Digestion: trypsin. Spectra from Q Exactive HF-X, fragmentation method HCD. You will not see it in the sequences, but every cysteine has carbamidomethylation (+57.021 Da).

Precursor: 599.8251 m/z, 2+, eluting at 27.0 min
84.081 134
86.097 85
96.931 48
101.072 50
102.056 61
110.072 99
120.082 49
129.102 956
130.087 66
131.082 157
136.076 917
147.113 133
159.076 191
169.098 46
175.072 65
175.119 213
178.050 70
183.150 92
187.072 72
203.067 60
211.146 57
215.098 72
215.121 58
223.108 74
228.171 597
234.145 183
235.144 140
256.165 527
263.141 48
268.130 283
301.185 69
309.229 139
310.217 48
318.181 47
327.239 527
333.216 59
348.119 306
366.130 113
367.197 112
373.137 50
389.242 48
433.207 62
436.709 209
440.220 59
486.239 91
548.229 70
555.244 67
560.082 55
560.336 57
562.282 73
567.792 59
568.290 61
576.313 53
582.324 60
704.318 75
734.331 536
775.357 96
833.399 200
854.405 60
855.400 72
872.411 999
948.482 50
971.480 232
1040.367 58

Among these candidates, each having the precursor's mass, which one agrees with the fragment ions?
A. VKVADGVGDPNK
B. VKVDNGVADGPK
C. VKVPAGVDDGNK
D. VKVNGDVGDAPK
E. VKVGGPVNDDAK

C: VKVPAGVDDGNK.

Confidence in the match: firm, 99%
Identified fragments: immonium K-NH3 (84.081); y1-H2O (129.102); y1-NH3 (130.087); y1 (147.113); b2-NH3 (211.146); b2 (228.171); b3-H2O (309.229); y3 (318.181); b3 (327.239); y4 (433.207); y9(2+) (436.709); y10(2+) (486.239); y5 (548.229); internal-PAGVDD (555.244); y7 (704.318); y8 (775.357); y9-H2O (854.405); y9 (872.411); y10 (971.480)